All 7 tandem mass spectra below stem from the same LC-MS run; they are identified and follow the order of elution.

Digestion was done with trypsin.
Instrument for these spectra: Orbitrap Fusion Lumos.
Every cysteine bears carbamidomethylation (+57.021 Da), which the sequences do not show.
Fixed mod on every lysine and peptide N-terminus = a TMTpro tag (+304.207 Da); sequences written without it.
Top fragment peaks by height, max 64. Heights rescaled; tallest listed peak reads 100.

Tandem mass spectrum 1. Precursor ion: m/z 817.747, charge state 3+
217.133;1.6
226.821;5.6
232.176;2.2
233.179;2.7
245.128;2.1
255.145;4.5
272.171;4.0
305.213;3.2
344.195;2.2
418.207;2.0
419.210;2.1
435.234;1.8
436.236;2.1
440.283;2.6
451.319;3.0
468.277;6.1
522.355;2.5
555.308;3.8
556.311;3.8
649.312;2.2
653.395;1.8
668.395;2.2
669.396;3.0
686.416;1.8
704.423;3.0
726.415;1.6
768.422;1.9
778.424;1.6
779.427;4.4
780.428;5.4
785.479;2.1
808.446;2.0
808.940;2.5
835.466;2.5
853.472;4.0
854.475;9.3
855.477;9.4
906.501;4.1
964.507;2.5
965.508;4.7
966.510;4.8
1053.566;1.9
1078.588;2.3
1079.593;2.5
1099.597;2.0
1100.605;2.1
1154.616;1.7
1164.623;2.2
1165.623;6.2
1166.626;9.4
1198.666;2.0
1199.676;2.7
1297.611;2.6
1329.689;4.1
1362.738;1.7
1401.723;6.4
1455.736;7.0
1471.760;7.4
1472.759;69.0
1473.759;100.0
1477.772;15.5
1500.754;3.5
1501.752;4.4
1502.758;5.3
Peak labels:
- 305.213: cleaved tag
- 451.319: y1
- 522.355: y2
- 649.312: y9++
- 653.395: y3
- 686.416: b4-H2O
- 704.423: b4
- 768.422: y4
- 835.466: b5
- 906.501: b6
- 965.508: y6-H2O
- 966.510: y6-H2O M+1
- 1053.566: b7
- 1154.616: b8
- 1297.611: y9
Proposed sequence: QLASMAFTPCGSQDMAK - highly likely, 90%
Explained intensity: 11% | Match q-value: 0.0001

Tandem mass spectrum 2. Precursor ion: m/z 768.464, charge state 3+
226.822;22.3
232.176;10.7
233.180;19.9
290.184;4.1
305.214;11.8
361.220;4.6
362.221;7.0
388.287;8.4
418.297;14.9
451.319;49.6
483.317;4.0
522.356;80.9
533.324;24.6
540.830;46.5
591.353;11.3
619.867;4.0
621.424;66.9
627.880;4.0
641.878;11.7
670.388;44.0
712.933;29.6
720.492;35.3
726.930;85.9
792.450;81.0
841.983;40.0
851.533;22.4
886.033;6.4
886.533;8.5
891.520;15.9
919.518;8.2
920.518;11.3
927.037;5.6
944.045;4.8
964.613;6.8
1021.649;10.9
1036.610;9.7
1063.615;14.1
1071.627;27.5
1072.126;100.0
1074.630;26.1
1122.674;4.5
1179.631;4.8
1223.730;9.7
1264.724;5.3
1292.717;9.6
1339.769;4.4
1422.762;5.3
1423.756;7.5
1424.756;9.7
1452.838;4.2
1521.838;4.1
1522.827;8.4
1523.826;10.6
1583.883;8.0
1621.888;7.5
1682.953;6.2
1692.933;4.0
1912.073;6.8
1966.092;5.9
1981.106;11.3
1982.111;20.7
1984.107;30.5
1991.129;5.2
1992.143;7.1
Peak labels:
- 305.214: cleaved tag
- 418.297: b1
- 451.319: y1
- 483.317: b3++
- 522.356: y2
- 533.324: b2
- 540.830: b4++
- 591.353: b5++
- 621.424: y3
- 641.878: b6++
- 670.388: b7++
- 720.492: y4
- 726.930: b8++
- 792.450: b9++
- 841.983: b10++
- 851.533: y5
- 886.033: y11++
- 886.533: y11++ M+1
- 891.520: b11++
- 927.037: b12++
- 964.613: y6
- 1223.730: y9
- 1339.769: b7
- 1583.883: b9
- 1682.953: b10
Proposed sequence: LDKDTTGLMVVAK - almost certain, 99%
Explained intensity: 58% | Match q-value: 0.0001

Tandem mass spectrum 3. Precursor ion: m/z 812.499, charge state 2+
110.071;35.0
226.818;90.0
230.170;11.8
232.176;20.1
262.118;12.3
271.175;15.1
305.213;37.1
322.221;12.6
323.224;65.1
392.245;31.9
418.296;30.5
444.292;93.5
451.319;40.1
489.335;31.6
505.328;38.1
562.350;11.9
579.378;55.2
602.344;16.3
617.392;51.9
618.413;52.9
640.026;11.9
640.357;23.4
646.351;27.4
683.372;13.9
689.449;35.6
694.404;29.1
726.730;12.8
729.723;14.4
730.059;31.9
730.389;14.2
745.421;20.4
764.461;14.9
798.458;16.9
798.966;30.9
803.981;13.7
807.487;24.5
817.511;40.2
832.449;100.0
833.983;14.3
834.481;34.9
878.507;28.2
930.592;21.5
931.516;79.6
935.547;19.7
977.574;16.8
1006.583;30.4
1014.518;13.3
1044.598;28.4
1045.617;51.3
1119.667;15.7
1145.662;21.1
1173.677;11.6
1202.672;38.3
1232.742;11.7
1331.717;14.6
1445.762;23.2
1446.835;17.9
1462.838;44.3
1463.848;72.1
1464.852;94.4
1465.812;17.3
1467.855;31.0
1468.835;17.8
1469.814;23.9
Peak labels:
- 305.213: cleaved tag
- 392.245: b1
- 451.319: y1
- 505.328: b2
- 562.350: y2-NH3
- 579.378: y2
- 618.413: b3
- 689.449: b4
- 694.404: y3
- 803.981: precursor-NH3++
- 807.487: y4
- 817.511: b5
- 930.592: b6
- 935.547: y5
- 1006.583: y6
- 1045.617: b7
- 1119.667: y7
- 1173.677: b8
- 1232.742: y8
Proposed sequence: SLLAQLDQK - almost certain, 99%
Explained intensity: 28% | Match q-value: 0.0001

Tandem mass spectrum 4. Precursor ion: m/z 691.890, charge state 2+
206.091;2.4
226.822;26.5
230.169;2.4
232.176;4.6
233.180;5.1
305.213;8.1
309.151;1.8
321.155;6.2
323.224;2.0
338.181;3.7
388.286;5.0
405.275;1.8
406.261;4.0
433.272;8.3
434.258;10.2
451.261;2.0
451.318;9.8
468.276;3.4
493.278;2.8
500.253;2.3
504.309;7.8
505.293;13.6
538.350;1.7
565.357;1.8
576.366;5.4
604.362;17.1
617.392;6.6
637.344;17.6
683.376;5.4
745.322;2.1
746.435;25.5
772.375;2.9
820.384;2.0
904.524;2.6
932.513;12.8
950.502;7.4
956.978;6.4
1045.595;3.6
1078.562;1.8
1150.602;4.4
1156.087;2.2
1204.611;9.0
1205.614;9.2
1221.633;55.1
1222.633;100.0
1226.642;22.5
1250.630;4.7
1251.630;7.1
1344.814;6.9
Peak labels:
- 305.213: cleaved tag
- 321.155: y2-NH3
- 338.181: y2
- 405.275: a1
- 433.272: b1
- 451.261: y3
- 504.309: b2
- 617.392: b3
- 637.344: y4
- 683.376: precursor-NH3++
- 746.435: b4
- 904.524: a5
- 932.513: b5
- 950.502: y7
- 1045.595: b6
Proposed sequence: QALEWIYR - almost certain, 99%
Explained intensity: 25% | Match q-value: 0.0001

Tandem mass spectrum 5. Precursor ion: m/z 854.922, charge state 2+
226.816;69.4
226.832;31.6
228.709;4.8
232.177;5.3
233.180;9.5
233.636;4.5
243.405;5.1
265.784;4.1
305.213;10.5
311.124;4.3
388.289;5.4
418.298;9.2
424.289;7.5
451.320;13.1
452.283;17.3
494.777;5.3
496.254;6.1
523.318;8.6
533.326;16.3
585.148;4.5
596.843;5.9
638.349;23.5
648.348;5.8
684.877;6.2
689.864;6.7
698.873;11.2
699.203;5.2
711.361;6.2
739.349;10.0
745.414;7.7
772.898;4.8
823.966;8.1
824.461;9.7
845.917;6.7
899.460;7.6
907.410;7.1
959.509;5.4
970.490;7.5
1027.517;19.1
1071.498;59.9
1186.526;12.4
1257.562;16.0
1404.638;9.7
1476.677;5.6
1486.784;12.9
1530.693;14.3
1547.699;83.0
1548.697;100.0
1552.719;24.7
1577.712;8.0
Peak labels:
- 305.213: cleaved tag
- 424.289: a1
- 452.283: b1
- 496.254: y4
- 523.318: b2
- 638.349: b3
- 739.349: y6
- 845.917: precursor-H2O++
- 899.460: b5
- 907.410: y8-NH3
- 970.490: b6
- 1027.517: b7
- 1071.498: y9
- 1186.526: y10
- 1257.562: y11
Proposed sequence: FADFNAGWYASR - almost certain, 99%
Explained intensity: 29% | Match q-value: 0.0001

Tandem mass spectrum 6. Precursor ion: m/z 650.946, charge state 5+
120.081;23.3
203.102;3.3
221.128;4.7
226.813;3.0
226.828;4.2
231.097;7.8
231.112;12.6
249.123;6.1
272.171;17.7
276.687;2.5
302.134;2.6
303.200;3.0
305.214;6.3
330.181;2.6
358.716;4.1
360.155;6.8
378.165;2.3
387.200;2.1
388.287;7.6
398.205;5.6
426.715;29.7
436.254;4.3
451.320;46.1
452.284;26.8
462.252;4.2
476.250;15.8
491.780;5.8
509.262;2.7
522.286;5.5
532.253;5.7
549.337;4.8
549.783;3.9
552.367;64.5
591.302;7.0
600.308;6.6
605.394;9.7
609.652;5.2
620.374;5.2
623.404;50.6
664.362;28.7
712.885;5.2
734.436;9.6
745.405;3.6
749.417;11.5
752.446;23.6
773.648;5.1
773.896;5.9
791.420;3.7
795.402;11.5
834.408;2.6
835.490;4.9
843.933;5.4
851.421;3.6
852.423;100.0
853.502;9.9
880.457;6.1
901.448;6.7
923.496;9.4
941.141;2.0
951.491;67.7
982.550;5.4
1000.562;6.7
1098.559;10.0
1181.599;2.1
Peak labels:
- 120.081: imm(F)
- 272.171: y2
- 305.214: cleaved tag
- 436.254: b1
- 509.262: b6++
- 522.286: b8+++
- 532.253: y4
- 549.337: b2
- 609.652: b10+++
- 620.374: b3
- 712.885: y12++
- 745.405: y16+++
- 749.417: b4
- 843.933: y14++
- 880.457: b5
- 901.448: y15++
Proposed sequence: MIAEMHKDFDALNILRPDMEPR - highly likely, 90%
Explained intensity: 15% | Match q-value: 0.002
Probable second peptide in the scan: FPDMGVFTEATK (3+), giving y1 451.320, y2 552.367, y3 623.404, b3 664.362, y4 752.446, b4 795.402, b5 852.423, b6 951.491, y6 1000.562, b7 1098.559

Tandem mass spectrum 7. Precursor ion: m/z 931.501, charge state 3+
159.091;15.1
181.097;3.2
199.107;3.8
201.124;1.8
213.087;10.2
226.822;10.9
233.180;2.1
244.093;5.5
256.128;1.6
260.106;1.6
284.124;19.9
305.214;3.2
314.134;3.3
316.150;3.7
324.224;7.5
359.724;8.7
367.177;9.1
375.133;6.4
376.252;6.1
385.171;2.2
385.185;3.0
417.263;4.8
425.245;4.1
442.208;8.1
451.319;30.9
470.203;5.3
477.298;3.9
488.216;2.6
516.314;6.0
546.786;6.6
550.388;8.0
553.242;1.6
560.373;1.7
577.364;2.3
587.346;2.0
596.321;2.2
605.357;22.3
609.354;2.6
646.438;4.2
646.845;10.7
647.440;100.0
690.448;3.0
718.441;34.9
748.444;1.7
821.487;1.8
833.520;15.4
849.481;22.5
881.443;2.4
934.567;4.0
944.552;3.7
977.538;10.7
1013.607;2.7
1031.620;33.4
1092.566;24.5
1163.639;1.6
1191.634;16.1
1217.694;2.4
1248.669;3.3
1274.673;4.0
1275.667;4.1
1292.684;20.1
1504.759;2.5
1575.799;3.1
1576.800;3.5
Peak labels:
- 159.091: imm(W)
- 181.097: internal-TP-H2O
- 199.107: internal-TP
- 201.124: internal-VT
- 213.087: internal-PD
- 244.093: internal-QD
- 260.106: internal-MQ
- 284.124: internal-PDA
- 305.214: cleaved tag
- 314.134: internal-TPD
- 316.150: internal-DVT
- 324.224: y3++
- 367.177: internal-WPT-H2O
- 375.133: internal-MQD
- 376.252: b1
- 385.171: internal-TPDA
- 385.185: internal-WPT
- 417.263: y4++
- 451.319: y1
- 470.203: internal-PDAW
- 477.298: b2
- 488.216: internal-LMQD
- 516.314: y6++
- 550.388: y2
- 577.364: a3
- 587.346: b3-H2O
- 605.357: b3
- 609.354: y7++
- 647.440: y3
- 690.448: a4
- 718.441: b4
- 821.487: a5
- 833.520: y4
- 849.481: b5
- 934.567: y5
- 977.538: b6
- 1013.607: y6-H2O
- 1031.620: y6
- 1092.566: b7
- 1163.639: a8
- 1191.634: b8
- 1217.694: y7
- 1274.673: b9-H2O
- 1275.667: b9-NH3
- 1292.684: b9
- 1504.759: b11
- 1575.799: b12
- 1576.800: b12 M+1
Proposed sequence: ATQLMQDVTPDAWPTWPVK - almost certain, 99%
Explained intensity: 87% | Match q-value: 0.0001